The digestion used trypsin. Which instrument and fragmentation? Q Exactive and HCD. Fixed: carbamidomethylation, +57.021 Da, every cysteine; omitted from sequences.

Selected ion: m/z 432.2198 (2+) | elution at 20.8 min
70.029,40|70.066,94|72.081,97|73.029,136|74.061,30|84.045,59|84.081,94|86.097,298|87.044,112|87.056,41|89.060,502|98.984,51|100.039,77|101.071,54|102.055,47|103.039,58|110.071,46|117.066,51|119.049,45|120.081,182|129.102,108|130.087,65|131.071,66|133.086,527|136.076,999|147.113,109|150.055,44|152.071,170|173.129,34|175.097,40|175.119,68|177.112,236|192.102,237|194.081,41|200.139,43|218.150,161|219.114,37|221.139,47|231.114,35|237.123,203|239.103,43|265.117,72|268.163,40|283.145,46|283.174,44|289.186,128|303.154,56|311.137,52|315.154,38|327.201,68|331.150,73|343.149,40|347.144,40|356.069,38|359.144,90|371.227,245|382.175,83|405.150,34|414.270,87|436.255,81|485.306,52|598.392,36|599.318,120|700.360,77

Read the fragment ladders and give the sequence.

The uncharged mass of the precursor at m/z 432.2198 (2+) is 862.425 Da.

y ladder as read from the C-terminus, with water plus a proton (19.018) as the base:
y1 147.113: +128.095 = K
y2 218.150: +71.037 = A
y3 289.186: +71.036 = A
y4 436.255: +147.069 = F
y5 599.318: +163.063 = Y
y6 700.360: +101.042 = T
What is left from the last y ion to MH+: 163.07 = Y

The spectrum matches YTYFAAK, whose calculated mass is 862.423 Da.

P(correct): 99%
Fragment matches: 147.113 -> y1, 218.150 -> y2, 289.186 -> y3, 436.255 -> y4, 599.318 -> y5, 700.360 -> y6, 265.117 -> b2, 129.102 -> y1-H2O, 130.087 -> y1-NH3, 200.139 -> y2-H2O, 237.123 -> a2, 382.175 -> int(YFA), 74.061 -> immonium T, 84.081 -> immonium K-NH3, 120.081 -> immonium F, 136.076 -> immonium Y